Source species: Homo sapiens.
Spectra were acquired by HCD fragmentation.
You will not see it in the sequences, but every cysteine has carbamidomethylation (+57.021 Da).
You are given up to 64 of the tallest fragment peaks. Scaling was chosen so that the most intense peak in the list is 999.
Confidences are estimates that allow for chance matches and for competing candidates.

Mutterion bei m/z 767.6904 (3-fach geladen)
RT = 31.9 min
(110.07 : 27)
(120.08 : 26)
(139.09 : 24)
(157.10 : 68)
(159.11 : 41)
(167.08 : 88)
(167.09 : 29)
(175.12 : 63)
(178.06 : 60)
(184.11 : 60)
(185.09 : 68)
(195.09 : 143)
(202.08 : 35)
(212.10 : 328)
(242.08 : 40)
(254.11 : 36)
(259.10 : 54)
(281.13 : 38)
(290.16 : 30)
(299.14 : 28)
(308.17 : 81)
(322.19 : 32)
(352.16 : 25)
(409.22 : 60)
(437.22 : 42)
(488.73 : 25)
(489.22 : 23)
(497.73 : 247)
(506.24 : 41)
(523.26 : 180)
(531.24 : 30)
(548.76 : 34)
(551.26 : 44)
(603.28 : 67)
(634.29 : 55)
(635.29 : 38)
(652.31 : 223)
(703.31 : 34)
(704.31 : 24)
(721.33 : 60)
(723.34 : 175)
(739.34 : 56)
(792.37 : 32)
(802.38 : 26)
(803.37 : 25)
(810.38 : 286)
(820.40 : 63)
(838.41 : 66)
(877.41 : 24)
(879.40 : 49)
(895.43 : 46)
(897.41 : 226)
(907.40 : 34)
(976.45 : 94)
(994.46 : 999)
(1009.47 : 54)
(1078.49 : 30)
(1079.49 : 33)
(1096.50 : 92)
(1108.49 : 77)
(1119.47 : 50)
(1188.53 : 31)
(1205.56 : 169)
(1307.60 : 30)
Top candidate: GHLENTSVGNSPNPSSAENSFR
Confidence in the match: 99%
Molecular formula: C94H145N31O37; Theoretical neutral mass: 2300.0418 Da; Error: +3.3 ppm; Explained intensity: 91%; Protein: GRAM domain-containing protein 2B (GRAMD2B, Q96HH9); Position in protein: 215-236; Organism: Homo sapiens; Measured neutral mass: 2300.049 Da
Assignments:
  110.07 imm(H)
  120.08 imm(F)
  157.10 int(VG)
  167.08 int(SP-H2O)
  167.09 a2+
  175.12 y1+
  184.11 int(PN-CO)
  185.09 int(SP)
  195.09 b2+
  202.08 int(NS)
  212.10 int(PN)
  259.10 int(GNS)
  281.13 int(NSP-H2O)
  290.16 b3-H2O+
  299.14 int(NSP)
  308.17 b3+
  322.19 y2+
  409.22 y3+
  437.22 b4+
  488.73 y9-H2O++
  489.22 y9-NH3++
  497.73 y9++
  506.24 y4-NH3+
  523.26 y4+
  548.76 b11++
  551.26 b5+
  603.28 y11++
  634.29 b6-H2O+
  652.31 b6+
  721.33 b7-H2O+
  723.34 y6+
  739.34 b7+
  792.37 y7-H2O+
  810.38 y7+
  820.40 b8-H2O+
  838.41 b8+
  877.41 b9-H2O+
  879.40 y8-H2O+
  895.43 b9+
  897.41 y8+
  976.45 y9-H2O+
  994.46 y9+
  1009.47 b10+
  1078.49 b11-H2O+
  1079.49 b11-NH3+
  1096.50 b11+
  1108.49 y10+
  1188.53 y11-NH3+
  1205.56 y11+
  1307.60 b13+